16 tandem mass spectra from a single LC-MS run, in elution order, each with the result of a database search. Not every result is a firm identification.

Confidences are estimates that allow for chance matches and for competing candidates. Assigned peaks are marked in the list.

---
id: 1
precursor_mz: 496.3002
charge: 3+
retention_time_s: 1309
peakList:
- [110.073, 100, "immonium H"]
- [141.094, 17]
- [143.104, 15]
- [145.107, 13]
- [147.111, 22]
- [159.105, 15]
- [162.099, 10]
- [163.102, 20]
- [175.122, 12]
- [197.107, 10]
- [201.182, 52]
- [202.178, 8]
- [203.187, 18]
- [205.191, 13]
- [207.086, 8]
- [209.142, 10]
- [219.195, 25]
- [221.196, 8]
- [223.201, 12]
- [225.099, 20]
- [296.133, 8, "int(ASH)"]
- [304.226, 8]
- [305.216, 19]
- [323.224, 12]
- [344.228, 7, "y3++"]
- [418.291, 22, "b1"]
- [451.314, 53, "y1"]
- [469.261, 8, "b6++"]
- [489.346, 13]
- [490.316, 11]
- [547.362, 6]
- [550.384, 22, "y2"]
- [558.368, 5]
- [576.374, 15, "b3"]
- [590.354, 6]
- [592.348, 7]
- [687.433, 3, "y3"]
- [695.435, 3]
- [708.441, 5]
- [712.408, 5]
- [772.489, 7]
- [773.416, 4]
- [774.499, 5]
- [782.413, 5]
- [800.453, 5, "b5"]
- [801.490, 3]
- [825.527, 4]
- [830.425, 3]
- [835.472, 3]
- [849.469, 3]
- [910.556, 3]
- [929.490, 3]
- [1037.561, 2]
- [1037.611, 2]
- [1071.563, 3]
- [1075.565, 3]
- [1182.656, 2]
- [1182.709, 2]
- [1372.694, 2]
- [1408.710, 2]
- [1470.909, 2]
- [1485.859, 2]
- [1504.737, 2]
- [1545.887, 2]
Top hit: (itraq8)-IASHSHVK(itraq8), 45%; alternatively something else, 55%

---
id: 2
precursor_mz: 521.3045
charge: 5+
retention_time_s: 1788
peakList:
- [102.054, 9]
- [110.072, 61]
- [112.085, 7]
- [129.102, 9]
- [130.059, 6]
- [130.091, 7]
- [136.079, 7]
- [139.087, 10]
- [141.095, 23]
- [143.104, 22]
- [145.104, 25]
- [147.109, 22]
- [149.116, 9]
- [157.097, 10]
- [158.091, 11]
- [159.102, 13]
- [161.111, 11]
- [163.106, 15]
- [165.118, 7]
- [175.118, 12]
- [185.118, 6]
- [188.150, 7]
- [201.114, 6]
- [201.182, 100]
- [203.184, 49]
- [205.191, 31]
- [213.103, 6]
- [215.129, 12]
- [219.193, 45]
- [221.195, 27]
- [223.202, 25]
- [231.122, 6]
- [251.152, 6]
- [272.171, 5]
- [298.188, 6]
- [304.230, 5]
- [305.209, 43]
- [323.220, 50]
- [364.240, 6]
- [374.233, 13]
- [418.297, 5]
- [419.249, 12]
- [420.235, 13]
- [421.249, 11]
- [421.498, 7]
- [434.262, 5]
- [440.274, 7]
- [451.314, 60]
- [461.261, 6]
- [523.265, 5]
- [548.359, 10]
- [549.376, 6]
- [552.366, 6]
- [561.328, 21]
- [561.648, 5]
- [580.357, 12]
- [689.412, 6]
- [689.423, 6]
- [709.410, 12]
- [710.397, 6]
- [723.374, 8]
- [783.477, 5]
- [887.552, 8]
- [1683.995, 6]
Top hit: no reliable match

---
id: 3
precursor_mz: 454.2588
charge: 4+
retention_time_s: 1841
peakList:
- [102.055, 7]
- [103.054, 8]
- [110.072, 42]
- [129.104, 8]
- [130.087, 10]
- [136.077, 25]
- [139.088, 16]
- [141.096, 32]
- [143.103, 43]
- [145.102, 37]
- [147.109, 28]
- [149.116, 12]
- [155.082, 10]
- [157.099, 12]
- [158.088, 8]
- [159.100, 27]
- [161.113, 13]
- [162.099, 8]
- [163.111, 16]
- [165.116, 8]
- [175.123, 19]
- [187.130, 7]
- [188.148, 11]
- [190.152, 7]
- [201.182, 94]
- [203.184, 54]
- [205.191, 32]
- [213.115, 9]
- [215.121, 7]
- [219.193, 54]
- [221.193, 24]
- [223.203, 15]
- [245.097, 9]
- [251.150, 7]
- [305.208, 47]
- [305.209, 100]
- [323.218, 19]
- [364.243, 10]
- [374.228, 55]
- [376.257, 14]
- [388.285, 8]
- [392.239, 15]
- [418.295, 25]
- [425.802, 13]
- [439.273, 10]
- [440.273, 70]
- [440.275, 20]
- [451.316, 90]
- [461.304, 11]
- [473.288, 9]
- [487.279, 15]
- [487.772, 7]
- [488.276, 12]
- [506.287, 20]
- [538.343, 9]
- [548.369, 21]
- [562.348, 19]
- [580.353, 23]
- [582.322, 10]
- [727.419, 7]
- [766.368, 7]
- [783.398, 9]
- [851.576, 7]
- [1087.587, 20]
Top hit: unknown

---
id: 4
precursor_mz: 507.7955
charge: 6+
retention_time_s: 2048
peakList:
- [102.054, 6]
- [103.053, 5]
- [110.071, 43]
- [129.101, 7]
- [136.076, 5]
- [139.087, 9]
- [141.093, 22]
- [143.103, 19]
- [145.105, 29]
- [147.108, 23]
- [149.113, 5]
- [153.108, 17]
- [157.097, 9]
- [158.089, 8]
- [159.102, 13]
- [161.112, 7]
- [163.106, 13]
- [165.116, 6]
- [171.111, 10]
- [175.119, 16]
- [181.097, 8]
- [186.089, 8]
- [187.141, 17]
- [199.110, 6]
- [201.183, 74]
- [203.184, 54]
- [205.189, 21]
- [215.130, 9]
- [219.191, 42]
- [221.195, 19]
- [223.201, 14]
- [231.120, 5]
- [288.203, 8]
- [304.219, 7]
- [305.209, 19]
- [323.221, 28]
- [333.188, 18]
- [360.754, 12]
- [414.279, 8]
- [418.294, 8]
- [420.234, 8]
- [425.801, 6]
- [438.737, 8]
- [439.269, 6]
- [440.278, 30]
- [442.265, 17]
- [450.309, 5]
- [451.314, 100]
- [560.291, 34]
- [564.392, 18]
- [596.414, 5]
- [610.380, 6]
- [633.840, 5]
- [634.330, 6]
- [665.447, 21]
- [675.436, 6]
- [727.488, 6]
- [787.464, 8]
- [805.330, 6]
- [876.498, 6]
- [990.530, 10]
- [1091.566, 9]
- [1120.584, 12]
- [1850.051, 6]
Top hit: unidentified

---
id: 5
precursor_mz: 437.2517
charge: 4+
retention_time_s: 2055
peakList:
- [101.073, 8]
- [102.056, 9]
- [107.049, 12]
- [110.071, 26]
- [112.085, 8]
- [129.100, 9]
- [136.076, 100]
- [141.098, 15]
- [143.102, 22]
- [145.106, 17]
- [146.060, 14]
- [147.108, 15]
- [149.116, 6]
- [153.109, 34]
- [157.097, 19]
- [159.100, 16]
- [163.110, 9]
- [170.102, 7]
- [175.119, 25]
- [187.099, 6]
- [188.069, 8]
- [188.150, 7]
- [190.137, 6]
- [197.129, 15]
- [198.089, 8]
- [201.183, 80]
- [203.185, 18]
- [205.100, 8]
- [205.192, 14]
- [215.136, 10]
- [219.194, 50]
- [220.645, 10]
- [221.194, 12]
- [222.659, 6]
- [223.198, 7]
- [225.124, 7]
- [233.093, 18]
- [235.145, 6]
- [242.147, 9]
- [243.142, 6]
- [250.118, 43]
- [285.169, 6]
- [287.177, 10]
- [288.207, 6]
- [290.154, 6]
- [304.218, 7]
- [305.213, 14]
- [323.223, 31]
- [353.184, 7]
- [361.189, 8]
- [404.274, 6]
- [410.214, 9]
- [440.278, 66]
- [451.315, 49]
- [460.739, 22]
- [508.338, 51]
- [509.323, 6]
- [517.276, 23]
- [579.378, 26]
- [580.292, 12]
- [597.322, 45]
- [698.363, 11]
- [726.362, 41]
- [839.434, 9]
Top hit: unknown

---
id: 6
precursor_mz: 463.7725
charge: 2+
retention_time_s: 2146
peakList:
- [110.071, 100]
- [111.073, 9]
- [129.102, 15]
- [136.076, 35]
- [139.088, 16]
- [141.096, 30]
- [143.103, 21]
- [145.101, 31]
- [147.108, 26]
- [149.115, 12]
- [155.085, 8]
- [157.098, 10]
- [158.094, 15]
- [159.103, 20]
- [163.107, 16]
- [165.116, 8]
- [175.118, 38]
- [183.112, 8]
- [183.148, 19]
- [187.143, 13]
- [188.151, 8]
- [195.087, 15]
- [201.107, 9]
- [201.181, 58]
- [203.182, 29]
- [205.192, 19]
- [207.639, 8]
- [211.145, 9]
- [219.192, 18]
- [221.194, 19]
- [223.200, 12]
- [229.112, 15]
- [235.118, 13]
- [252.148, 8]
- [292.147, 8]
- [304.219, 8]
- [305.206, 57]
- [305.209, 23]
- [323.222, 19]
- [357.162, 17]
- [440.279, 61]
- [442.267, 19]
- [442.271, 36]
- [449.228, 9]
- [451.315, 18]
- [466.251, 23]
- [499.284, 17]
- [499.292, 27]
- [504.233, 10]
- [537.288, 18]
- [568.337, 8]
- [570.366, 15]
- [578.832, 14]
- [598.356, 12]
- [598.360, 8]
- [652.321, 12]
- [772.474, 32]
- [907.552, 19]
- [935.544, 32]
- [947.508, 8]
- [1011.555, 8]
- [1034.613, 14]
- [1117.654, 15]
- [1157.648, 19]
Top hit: no peptide assigned

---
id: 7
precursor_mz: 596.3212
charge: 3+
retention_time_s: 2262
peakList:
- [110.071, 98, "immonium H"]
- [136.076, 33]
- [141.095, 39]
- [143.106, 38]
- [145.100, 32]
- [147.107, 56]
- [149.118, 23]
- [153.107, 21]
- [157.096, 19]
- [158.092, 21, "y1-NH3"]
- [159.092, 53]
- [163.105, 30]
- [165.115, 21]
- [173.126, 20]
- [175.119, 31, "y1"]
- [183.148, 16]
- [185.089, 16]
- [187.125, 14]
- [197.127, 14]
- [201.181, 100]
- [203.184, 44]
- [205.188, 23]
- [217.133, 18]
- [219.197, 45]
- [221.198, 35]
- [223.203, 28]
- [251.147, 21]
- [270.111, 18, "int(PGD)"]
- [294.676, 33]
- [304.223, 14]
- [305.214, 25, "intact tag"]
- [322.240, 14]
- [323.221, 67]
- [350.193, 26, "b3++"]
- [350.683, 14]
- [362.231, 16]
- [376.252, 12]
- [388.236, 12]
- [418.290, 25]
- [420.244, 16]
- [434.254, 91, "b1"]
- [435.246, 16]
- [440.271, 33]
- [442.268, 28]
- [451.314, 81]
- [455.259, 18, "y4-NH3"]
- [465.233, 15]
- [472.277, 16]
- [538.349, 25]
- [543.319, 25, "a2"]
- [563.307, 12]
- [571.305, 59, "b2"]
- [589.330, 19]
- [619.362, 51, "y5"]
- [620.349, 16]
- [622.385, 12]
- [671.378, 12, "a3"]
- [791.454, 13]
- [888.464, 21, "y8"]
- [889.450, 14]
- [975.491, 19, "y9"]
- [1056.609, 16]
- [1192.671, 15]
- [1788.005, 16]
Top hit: (itraq8)-EHQISPGDFPSLR, 70%; alternatively something else, 30%

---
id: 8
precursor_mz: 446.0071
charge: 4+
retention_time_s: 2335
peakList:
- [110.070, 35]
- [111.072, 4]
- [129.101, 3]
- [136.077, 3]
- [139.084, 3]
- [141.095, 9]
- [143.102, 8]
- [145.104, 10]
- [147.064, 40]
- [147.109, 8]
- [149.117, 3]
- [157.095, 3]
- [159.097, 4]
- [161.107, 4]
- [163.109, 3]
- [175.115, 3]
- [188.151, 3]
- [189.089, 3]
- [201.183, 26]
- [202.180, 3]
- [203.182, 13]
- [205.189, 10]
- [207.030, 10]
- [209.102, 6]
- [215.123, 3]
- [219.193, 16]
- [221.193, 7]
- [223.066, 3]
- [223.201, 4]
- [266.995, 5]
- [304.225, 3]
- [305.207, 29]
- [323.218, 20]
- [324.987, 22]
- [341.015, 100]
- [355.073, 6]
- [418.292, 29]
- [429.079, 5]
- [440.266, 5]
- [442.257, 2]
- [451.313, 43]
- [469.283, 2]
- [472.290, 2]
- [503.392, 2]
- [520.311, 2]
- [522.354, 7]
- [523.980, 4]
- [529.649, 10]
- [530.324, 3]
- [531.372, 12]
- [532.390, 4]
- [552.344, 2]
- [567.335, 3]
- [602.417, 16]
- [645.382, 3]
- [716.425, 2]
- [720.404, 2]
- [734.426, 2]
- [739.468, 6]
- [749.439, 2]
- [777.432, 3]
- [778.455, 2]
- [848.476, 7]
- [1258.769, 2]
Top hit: unidentified

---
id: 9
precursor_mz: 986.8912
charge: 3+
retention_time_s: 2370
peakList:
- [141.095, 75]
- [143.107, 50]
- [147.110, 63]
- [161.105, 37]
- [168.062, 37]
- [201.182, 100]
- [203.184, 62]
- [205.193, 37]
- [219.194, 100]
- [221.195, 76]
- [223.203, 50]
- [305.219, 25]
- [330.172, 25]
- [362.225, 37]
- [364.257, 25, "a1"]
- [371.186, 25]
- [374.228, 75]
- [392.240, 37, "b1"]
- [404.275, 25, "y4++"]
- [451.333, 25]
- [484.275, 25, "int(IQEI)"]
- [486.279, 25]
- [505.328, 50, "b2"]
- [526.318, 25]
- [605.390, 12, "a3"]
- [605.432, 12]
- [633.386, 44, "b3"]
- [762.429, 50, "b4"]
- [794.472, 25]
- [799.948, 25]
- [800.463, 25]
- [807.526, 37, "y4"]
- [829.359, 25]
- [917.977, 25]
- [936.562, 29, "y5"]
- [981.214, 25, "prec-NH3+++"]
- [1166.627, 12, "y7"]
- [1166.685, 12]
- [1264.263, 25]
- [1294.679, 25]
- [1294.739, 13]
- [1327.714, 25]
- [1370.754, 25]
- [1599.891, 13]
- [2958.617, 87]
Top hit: (itraq8)-SIQEIQELDK(itraq8)DDESLRK(itraq8), 90%
Modifications: an iTRAQ 8-plex tag on the N-terminus, an iTRAQ 8-plex tag on K10 and an iTRAQ 8-plex tag on K17 | Share of listed intensity explained: 22% | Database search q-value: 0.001 | Source protein: Rho GDP-dissociation inhibitor 1 (ARHGDIA, P52565)

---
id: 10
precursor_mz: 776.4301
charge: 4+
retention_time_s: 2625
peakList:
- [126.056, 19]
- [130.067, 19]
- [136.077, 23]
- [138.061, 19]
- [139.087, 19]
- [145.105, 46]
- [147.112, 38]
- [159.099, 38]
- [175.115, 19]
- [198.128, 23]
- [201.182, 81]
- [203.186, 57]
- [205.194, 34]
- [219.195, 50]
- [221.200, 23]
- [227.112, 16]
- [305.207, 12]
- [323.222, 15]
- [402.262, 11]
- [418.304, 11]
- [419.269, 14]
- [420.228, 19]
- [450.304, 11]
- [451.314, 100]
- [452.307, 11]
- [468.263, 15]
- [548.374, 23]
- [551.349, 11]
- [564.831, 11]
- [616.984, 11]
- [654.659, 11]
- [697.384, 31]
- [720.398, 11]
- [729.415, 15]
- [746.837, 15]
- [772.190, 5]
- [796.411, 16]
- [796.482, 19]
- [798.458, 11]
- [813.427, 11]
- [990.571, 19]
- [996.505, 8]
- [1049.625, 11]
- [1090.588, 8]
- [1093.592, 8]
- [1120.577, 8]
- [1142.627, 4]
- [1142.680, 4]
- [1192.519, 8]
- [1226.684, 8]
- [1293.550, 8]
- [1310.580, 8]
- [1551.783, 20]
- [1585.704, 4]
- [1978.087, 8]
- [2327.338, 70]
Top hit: unassigned

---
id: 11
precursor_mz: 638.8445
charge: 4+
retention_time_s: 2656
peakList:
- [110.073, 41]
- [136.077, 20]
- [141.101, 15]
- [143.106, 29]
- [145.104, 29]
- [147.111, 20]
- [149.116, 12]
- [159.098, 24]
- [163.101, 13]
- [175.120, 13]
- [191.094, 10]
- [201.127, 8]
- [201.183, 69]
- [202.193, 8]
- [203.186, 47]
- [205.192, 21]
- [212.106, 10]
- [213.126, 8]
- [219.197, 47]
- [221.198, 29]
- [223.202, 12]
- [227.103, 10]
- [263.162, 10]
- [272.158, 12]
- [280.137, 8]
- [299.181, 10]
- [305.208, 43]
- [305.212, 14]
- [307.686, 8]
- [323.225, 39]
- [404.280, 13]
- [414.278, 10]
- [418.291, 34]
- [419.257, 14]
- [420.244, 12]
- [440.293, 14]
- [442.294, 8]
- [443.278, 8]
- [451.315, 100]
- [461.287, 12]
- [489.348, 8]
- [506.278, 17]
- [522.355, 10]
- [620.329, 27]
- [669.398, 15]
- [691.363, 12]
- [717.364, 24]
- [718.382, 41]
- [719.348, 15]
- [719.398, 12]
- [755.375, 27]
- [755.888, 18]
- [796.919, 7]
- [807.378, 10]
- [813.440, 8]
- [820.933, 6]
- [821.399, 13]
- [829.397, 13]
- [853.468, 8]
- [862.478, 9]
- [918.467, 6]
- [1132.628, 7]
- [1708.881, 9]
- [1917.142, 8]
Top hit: no confident match

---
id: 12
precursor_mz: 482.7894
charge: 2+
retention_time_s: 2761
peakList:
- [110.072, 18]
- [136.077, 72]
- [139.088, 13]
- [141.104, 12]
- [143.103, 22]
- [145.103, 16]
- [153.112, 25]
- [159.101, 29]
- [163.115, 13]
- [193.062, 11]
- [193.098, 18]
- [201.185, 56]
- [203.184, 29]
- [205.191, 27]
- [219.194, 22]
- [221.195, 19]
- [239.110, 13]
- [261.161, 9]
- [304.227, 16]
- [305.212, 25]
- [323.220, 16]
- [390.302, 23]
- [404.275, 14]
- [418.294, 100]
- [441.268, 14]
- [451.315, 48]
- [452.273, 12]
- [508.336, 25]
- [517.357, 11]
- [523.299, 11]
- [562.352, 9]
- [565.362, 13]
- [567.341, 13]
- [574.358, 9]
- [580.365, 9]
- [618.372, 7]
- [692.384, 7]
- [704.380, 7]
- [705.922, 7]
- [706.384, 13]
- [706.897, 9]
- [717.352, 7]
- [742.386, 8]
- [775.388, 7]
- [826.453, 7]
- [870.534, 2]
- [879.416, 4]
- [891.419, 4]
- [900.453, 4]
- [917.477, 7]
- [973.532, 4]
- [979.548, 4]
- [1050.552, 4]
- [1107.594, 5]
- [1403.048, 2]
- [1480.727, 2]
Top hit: no peptide assigned

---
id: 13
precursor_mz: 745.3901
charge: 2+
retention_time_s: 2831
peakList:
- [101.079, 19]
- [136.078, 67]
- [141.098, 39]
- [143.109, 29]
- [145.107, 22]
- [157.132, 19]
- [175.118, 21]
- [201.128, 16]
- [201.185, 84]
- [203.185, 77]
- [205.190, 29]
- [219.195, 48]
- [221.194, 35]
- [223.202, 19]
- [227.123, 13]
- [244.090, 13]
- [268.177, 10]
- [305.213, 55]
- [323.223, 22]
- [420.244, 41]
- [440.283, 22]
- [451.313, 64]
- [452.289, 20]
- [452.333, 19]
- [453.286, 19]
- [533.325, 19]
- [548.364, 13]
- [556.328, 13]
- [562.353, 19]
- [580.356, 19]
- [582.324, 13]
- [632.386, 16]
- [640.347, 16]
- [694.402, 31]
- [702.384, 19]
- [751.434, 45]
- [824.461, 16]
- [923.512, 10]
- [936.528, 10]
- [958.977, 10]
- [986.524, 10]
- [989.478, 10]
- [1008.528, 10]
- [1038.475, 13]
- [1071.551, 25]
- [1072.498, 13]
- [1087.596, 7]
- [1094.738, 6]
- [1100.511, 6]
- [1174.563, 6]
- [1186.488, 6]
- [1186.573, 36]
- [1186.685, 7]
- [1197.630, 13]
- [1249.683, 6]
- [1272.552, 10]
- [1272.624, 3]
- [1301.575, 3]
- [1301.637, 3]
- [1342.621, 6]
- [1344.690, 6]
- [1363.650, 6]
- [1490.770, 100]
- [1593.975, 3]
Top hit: unknown

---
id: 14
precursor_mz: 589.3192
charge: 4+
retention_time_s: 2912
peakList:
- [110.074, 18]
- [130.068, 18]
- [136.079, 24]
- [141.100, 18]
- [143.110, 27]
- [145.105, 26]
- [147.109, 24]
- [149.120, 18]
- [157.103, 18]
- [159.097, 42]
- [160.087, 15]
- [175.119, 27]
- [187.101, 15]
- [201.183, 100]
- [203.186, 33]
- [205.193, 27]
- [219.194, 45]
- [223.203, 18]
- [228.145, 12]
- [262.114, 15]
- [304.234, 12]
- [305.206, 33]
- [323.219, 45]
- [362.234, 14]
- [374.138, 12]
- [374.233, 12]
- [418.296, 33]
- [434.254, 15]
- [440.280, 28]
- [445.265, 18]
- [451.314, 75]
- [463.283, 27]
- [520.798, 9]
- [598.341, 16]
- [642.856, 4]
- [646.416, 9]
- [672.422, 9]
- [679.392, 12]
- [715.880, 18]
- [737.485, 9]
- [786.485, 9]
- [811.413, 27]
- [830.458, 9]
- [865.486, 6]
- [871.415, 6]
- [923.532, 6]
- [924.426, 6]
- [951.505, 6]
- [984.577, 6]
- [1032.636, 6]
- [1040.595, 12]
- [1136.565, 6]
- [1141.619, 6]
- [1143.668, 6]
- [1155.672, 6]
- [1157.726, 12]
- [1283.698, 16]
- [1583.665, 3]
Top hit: unidentified

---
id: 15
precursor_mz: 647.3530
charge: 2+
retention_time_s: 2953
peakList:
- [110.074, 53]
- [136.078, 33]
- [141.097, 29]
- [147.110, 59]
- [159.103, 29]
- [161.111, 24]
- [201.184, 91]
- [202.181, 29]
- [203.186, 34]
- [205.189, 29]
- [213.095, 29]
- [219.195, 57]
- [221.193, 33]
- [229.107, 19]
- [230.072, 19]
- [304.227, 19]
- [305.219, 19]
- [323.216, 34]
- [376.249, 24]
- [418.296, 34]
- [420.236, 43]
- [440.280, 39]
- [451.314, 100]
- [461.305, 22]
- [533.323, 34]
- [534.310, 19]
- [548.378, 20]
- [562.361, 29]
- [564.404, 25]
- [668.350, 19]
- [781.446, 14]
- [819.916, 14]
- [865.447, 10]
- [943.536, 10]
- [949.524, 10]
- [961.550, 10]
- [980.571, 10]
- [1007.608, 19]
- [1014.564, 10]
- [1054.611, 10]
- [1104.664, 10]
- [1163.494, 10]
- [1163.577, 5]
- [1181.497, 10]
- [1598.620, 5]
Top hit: not identified

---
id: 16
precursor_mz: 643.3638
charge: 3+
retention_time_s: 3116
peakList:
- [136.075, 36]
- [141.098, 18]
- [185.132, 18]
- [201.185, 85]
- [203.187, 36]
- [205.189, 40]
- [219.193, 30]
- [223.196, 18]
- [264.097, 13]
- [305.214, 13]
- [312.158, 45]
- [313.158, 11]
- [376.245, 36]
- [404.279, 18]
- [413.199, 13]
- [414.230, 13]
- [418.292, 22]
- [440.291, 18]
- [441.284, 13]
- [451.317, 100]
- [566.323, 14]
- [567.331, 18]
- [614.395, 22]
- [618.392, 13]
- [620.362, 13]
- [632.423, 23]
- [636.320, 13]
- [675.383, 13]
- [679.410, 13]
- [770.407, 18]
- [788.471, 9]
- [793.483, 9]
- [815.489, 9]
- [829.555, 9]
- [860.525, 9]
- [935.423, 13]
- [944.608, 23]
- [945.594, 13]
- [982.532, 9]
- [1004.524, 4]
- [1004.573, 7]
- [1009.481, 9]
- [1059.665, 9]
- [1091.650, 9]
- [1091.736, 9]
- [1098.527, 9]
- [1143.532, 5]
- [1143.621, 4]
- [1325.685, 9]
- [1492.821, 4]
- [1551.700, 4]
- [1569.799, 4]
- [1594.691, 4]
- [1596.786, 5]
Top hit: unidentified

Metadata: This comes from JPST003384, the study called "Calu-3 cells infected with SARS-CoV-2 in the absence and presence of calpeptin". Sample origin: Homo sapiens. Cell lysate proteins digested and fractionated (apparently cation exchange, CEX fractions); 85 min LC gradient on a TripleTOF 5600. Sample conditions: strain: Calu-3; material: cells. Enzymatic digestion was performed using trypsin. Spectra from TripleTOF 5600.